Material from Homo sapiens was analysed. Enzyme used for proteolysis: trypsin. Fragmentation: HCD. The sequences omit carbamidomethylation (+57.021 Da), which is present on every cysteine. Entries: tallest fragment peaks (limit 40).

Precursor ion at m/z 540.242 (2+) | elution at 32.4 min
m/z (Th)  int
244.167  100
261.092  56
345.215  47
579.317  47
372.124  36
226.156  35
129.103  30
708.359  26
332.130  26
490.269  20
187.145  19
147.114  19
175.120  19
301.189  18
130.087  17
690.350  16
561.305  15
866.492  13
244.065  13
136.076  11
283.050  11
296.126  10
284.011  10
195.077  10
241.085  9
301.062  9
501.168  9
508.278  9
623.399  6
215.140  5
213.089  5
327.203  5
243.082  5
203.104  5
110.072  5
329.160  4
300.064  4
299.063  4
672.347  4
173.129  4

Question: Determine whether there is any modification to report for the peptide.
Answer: Yes. Present: cyclisation to pyroglutamate on the N-terminus.

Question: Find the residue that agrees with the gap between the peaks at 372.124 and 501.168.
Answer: With a residue mass of 129.043, glutamate (E) matches the gap of 129.044.

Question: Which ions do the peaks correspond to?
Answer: 129.103 is y1-H2O, 130.087 is y1-NH3, 136.076 is immonium Y, 147.114 is y1, 213.089 is a2, 226.156 is y2-H2O, 241.085 is b2, 243.082 is int(EM-H2O), 244.167 is y2, 261.092 is int(EM), 327.203 is y3-H2O, 332.130 is int(MEA), 345.215 is y3, 372.124 is b3, 490.269 is y4-H2O, 501.168 is b4, 508.278 is y4, 561.305 is y5-H2O, 579.317 is y5, 690.350 is y6-H2O, 708.359 is y6

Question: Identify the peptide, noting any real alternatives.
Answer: [Gln->pyro-Glu]-QEMEAYTPK
Confidence in the match: 99%

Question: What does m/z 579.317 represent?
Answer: What appears at m/z 579.317 is y5, namely the last 5 residues (AYTPK), charge 1+.

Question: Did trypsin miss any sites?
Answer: No missed sites.

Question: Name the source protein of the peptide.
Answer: General transcription factor IIH subunit 1 (GTF2H1, P32780), residues 409 to 417.